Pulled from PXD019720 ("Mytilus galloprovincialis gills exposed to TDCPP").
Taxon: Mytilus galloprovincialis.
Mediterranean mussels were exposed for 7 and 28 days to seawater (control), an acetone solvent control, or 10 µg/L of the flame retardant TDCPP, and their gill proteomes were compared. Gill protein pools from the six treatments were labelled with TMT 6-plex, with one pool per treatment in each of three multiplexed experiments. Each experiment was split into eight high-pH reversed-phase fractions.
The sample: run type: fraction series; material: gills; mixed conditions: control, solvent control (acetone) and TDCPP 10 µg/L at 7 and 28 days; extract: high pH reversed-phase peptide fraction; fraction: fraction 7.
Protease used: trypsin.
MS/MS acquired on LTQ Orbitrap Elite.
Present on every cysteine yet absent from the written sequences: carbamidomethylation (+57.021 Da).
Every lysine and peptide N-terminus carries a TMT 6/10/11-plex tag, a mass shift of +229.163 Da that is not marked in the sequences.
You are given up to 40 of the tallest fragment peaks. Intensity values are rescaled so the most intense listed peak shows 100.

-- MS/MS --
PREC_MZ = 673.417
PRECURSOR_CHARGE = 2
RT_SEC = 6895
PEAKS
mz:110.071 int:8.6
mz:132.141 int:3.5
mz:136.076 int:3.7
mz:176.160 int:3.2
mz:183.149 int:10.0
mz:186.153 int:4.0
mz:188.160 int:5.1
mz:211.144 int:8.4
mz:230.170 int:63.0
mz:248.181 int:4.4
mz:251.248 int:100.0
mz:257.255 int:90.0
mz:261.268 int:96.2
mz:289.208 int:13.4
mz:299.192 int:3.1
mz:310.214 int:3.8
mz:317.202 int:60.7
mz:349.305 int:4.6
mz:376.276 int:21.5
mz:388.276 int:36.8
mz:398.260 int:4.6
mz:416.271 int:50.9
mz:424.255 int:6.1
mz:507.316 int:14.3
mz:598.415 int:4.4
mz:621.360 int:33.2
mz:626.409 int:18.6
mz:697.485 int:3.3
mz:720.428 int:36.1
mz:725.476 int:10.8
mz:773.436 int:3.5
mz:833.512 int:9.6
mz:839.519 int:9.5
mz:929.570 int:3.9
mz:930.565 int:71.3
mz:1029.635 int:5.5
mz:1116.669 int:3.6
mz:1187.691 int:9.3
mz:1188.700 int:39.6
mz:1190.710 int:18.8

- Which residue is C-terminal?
  Residue: lysine (K).

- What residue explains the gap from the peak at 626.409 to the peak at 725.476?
  Observed difference: 99.067. Matching residue: valine (V). Residue mass: 99.068.

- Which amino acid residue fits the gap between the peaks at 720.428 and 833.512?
  Delta = 113.084; match: leucine or isoleucine (L/I) (residue mass 113.084).

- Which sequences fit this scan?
  SVPIVNMK
Conf.: confident, 99%

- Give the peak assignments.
  m/z 183.15: internal PI-CO
m/z 211.14: internal PI
m/z 230.17: tag ion
m/z 289.21: a1
m/z 310.21: internal VPI
m/z 317.20: b1
m/z 376.28: y1
m/z 388.28: a2
m/z 398.26: b2-H2O
m/z 416.27: b2
m/z 424.26: internal PIVN
m/z 507.32: y2
m/z 598.42: a4
m/z 621.36: y3
m/z 626.41: b4
m/z 697.49: a5
m/z 720.43: y4
m/z 725.48: b5
m/z 833.51: y5
m/z 839.52: b6
m/z 930.57: y6
m/z 1029.64: y7